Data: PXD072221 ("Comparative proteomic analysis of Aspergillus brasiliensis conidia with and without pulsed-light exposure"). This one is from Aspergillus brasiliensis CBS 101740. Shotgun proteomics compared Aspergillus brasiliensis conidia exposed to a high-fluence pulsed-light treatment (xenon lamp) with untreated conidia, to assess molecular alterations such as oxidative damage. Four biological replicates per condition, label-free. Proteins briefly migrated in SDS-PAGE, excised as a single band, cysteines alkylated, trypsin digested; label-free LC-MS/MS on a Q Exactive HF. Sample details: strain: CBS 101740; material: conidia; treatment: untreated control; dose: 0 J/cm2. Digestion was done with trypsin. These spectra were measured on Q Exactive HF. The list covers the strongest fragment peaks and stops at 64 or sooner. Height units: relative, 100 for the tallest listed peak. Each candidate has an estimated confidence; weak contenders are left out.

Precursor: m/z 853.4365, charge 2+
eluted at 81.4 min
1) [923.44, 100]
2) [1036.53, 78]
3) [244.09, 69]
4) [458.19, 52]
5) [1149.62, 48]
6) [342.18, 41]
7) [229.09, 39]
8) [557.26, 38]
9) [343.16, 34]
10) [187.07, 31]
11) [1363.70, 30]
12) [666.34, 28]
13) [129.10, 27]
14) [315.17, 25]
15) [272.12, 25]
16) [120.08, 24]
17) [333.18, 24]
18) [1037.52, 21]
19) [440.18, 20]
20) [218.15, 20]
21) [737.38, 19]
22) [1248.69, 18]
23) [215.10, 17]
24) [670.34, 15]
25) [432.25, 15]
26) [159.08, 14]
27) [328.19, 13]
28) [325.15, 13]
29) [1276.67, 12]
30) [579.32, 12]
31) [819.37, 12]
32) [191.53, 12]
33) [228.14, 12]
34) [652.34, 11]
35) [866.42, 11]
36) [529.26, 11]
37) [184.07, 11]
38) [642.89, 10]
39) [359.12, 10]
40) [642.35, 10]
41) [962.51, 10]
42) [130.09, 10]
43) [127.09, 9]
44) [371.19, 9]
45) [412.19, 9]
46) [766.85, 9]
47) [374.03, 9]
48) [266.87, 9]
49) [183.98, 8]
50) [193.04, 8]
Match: DAGVDVIIGEASFVDAK
Conf.: confident
Mods: none; Chemical formula: C75H120N18O27; Precursor error: +0.8 ppm; Protein's organism: Aspergillus brasiliensis; Neutral mass: 1704.858 Da
Peak annotations: [(923.44, "y9"), (1036.53, "y10"), (244.09, "b3"), (458.19, "b5"), (1149.62, "y11"), (557.26, "b6"), (343.16, "b4"), (187.07, "b2"), (1363.70, "y13"), (666.34, "y6"), (129.10, "y1-18"), (315.17, "y3-18"), (272.12, "internal-GVD"), (120.08, "immonium F"), (333.18, "y3"), (440.18, "b5-18"), (218.15, "y2"), (737.38, "y7"), (1248.69, "y12"), (215.10, "internal-VD"), (670.34, "b7"), (432.25, "y4"), (159.08, "a2"), (328.19, "internal-DVI"), (325.15, "b4-18"), (579.32, "y5"), (228.14, "internal-AGV"), (866.42, "y8"), (529.26, "a6"), (642.35, "a7"), (130.09, "y1-17"), (371.19, "internal-GVDV")]